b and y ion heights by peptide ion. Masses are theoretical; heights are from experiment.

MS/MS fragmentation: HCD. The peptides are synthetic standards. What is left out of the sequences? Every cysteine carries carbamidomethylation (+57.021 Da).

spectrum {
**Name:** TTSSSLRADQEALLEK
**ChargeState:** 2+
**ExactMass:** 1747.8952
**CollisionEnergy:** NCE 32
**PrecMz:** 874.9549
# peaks
m/z=147.113 | I=42 | label=y1; m/z=203.103 | I=12 | label=b2; m/z=276.155 | I=62 | label=y2; m/z=389.239 | I=62 | label=y3; m/z=502.324 | I=23 | label=y4; m/z=573.361 | I=23 | label=y5; m/z=588.778 | I=38 | label=b11++; m/z=624.297 | I=65 | label=b12++;
m/z=680.839 | I=15 | label=b13++; m/z=733.384 | I=4 | label=b7; m/z=773.907 | I=8 | label=y14++; m/z=830.462 | I=15 | label=y7; m/z=919.448 | I=54 | label=b9; m/z=1016.526 | I=4 | label=y9; m/z=1047.506 | I=12 | label=b10; m/z=1176.549 | I=42 | label=b11;
m/z=1247.586 | I=77 | label=b12; m/z=1360.670 | I=100 | label=b13; m/z=1473.754 | I=58 | label=b14; m/z=1602.797 | I=35 | label=b15
}

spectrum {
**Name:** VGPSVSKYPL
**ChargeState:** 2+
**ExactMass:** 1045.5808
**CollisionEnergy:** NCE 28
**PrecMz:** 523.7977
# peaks
m/z=157.097 | I=5 | label=b2; m/z=229.155 | I=33 | label=y2; m/z=341.182 | I=3 | label=b4; m/z=392.218 | I=6 | label=y3; m/z=440.250 | I=2 | label=b5; m/z=445.753 | I=100 | label=y8++; m/z=458.250 | I=2 | label=b9++; m/z=474.263 | I=17 | label=y9++;
m/z=520.313 | I=2 | label=y4; m/z=607.345 | I=15 | label=y5; m/z=655.377 | I=1 | label=b7; m/z=706.413 | I=6 | label=y6; m/z=793.445 | I=8 | label=y7; m/z=818.441 | I=12 | label=b8; m/z=890.498 | I=2 | label=y8; m/z=947.520 | I=5 | label=y9
}

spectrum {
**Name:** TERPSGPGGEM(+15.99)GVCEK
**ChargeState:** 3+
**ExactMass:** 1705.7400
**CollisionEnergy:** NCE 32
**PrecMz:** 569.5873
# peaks
m/z=147.113 | I=11 | label=y1; m/z=231.098 | I=9 | label=b2; m/z=276.155 | I=10 | label=y2; m/z=314.656 | I=3 | label=b6++; m/z=363.182 | I=10 | label=b7++; m/z=370.159 | I=20 | label=y6++; m/z=387.199 | I=22 | label=b3; m/z=391.693 | I=13 | label=b8++;
m/z=420.204 | I=17 | label=b9++; m/z=434.681 | I=2 | label=y7++; m/z=436.186 | I=46 | label=y3; m/z=463.191 | I=4 | label=y8++; m/z=484.251 | I=2 | label=b4; m/z=484.725 | I=17 | label=b10++; m/z=535.254 | I=10 | label=y4; m/z=540.228 | I=28 | label=y10++;
m/z=558.243 | I=9 | label=b11++; m/z=568.739 | I=4 | label=y11++; m/z=571.283 | I=10 | label=b5; m/z=586.754 | I=4 | label=b12++; m/z=592.276 | I=74 | label=y5; m/z=628.305 | I=100 | label=b6; m/z=636.288 | I=2 | label=b13++; m/z=660.782 | I=6 | label=y13++;
m/z=725.358 | I=2 | label=b7; m/z=738.832 | I=14 | label=y14++; m/z=739.311 | I=50 | label=y6; m/z=782.379 | I=34 | label=b8; m/z=803.353 | I=5 | label=y15++; m/z=839.401 | I=34 | label=b9; m/z=868.354 | I=8 | label=y7; m/z=925.375 | I=12 | label=y8;
m/z=968.443 | I=30 | label=b10; m/z=982.397 | I=24 | label=y9; m/z=1172.500 | I=2 | label=b12
}

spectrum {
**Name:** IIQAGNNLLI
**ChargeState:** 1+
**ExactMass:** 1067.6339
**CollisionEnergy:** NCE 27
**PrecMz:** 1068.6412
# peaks
m/z=227.175 | I=6 | label=b2; m/z=355.234 | I=23 | label=b3; m/z=426.271 | I=10 | label=b4; m/z=483.293 | I=6 | label=b5; m/z=597.336 | I=9 | label=b6; m/z=711.378 | I=51 | label=b7; m/z=714.414 | I=10 | label=y7; m/z=824.462 | I=100 | label=b8;
m/z=842.473 | I=13 | label=y8; m/z=937.547 | I=22 | label=b9
}